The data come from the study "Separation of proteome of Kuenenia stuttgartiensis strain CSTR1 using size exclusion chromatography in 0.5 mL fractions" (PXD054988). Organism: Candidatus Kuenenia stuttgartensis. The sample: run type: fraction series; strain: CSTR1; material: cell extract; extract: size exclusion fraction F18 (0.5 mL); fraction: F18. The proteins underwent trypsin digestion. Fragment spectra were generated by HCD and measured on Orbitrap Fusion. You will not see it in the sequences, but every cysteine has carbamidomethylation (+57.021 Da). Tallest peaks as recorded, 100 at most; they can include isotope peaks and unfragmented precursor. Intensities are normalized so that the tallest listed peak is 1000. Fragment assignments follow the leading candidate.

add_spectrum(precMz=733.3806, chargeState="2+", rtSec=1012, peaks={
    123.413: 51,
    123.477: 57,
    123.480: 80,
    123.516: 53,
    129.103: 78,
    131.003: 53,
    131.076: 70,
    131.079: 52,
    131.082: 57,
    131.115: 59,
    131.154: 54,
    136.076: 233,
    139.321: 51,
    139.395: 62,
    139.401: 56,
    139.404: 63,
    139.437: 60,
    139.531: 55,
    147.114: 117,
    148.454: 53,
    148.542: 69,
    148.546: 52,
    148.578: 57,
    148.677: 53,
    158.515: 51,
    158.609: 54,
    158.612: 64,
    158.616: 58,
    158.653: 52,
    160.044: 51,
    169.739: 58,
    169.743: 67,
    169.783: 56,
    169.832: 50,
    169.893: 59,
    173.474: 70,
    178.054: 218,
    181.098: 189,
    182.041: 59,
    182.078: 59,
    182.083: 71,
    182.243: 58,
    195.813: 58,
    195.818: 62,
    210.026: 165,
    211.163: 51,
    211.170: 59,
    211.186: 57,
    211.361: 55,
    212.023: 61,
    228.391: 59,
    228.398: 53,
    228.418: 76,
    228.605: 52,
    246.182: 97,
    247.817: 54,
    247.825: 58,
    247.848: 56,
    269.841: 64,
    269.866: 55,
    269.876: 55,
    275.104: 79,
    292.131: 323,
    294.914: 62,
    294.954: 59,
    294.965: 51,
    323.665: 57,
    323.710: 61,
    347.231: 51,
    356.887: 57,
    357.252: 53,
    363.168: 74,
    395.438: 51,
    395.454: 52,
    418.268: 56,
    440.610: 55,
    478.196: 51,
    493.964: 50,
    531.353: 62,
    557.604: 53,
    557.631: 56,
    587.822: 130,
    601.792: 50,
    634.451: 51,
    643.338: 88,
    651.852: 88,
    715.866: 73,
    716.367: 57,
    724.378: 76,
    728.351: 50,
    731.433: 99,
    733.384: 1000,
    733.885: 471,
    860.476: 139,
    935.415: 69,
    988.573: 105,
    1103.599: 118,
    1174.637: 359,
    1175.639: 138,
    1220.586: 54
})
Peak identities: y1 +K 147.114 | y2 +V 246.182 | y3 +T 347.231 | y4 +A 418.268 | y5 +L 531.353 | y7 +AE 731.433 | y8 +E 860.476 | y9 +K 988.573 | y10 +D 1103.599 | y11 +A 1174.637 | y11²⁺ 587.822 | y12²⁺ +Q 651.852 | b2 +YQ 292.131 | b3 +A 363.168 | b4 +D 478.196 | b8 935.415 | b11 +LAT 1220.586 | y1-H2O 129.103 | y12-NH3²⁺ 643.338 | b2-NH3 275.104 | b11-H2O²⁺ 601.792 | prec-H2O²⁺ 724.378 | prec²⁺ 733.384 | imm(Y) 136.076 | prec²⁺ isotope 733.885 | y11 isotope 1175.639
Top hit: YQADKEAELATVK
Confidence: 99%
Modifications: none | Precursor error: +0.4 ppm | Share of listed intensity explained: 47% | Taxon: Kuenenia stuttgartiensis